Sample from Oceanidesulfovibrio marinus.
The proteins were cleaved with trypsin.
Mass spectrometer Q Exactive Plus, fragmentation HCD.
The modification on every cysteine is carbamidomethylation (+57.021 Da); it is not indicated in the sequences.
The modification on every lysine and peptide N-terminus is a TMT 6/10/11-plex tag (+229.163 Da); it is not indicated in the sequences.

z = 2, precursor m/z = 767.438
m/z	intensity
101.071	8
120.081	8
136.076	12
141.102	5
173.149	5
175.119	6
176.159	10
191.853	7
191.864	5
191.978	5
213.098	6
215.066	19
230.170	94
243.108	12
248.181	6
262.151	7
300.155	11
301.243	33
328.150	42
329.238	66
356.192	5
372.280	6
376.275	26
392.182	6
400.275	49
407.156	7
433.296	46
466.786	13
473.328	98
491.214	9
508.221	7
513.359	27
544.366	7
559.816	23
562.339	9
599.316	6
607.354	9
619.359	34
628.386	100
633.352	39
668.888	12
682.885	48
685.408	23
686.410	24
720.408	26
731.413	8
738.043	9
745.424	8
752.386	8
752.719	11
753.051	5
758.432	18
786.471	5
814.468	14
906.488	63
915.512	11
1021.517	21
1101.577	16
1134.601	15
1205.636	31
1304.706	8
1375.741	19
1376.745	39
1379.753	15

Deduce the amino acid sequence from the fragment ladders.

The precursor at m/z 767.438 with charge 2+ has a neutral mass of 1532.861 Da.

y ladder as read from the C-terminus, with water plus a proton (19.018) as the base:
y1 376.275: +357.257 = K(+229.16)
y2 433.296: +57.021 = G
y3 562.339: +129.043 = E
y4 619.359: +57.020 = G
y5 720.408: +101.049 = T
y6 906.488: +186.080 = W
y7 1021.517: +115.029 = D
y8 1134.601: +113.084 = L/I
y9 1205.636: +71.035 = A
What remains between the final y ion and the whole peptide (MH+)? 328.23 = V with the terminal +229.16

b ladder, read from the N-terminal end, beginning with a proton (1.007):
b1 329.238: +328.231 = V with the terminal +229.16
b2 400.275: +71.037 = A
b3 513.359: +113.084 = L/I
b4 628.386: +115.027 = D
b5 814.468: +186.082 = W
b6 915.512: +101.044 = T
b? 1101.577: +186.065 = a gap, perhaps W, or A + D, or E + G
Delta (MH+ - H2O - last b): 414.28 = a gap, perhaps G + K(+229.16)

Answer: the peptide is VALDWTGEGK, with calculated mass 1532.860 Da. The ladders do not distinguish L from I.

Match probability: 99%
Annotation: 230.170 = cleaved tag | 300.155 = int(ALD) | 301.243 = a1 | 329.238 = b1 | 372.280 = a2 | 376.275 = y1 | 400.275 = b2 | 433.296 = y2 | 513.359 = b3 | 562.339 = y3 | 619.359 = y4 | 628.386 = b4 | 720.408 = y5 | 758.432 = prec-H2O 2+ | 786.471 = a5 | 814.468 = b5 | 906.488 = y6 | 915.512 = b6 | 1021.517 = y7 | 1101.577 = b8 | 1134.601 = y8 | 1205.636 = y9